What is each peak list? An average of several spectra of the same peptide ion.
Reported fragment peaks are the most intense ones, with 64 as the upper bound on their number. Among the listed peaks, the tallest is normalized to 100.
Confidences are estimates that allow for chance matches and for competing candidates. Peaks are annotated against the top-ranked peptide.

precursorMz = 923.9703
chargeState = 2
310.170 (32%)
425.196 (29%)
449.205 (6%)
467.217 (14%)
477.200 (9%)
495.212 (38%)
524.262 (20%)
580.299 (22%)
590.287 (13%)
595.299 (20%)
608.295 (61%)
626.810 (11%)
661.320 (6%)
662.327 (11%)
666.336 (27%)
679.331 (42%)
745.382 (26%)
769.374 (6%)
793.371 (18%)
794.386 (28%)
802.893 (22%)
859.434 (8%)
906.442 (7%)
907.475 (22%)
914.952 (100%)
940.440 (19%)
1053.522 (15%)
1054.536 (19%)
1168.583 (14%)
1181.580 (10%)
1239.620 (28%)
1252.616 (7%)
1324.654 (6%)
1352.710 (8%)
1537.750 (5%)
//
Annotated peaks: y2 +YK = 310.170, y3 +D = 425.196, y4 +V = 524.262, y5 +A = 595.299, y6 +A = 666.336, y7 +Q = 794.386, y8 +L = 907.475, y9 +F = 1054.536, y10 +N = 1168.583, y11 +A = 1239.620, y12 +L = 1352.710, y13^2 +H = 745.382, y14^2 +D = 802.893, y15^2 +L = 859.434, b4 = 495.212, b5 +L = 608.295, b6 +A = 679.331, b7 +N = 793.371, b8 +F = 940.440, b9 +L = 1053.522, b10 +Q = 1181.580, b11 +A = 1252.616, b11^2 = 626.810, b12^2 +A = 662.327, b14 +VD = 1537.750, b14^2 = 769.374, b4-H2O = 477.200, b5-H2O = 590.287, b6-H2O = 661.320, a4 = 467.217, a5 = 580.299, precursor-H2O^2 = 914.952
Proposed peptide: ELDHLANFLQAAVDYK - near certain, 99%
Theoretical neutral mass: 1845.9261 Da
Matched intensity: 98%
Backbone bonds with an ion: 14 of 15
Residues whose order the peaks leave open: Y15-K16

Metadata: Species sampled: Zea mays. Tandem mass spectra were obtained by CID.